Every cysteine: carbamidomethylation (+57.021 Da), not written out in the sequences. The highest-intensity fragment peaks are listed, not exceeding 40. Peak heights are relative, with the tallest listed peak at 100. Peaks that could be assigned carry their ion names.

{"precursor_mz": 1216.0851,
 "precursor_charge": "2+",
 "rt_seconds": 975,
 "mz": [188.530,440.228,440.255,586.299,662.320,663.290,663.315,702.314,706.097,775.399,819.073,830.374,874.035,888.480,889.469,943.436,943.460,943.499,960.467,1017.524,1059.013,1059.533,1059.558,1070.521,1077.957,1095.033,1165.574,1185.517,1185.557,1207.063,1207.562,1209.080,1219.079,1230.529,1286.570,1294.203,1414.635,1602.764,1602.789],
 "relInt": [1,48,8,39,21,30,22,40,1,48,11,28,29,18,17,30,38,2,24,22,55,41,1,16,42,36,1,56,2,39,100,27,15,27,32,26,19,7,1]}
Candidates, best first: no peptide assigned
Observed mass: 2430.156 Da

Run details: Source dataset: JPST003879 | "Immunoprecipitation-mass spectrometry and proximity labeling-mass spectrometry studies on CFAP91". In terms of species, the sample is from Mus musculus. Sample conditions: method: nanoLC-MS/MS, timsTOF Pro. The peptides result from digestion with trypsin.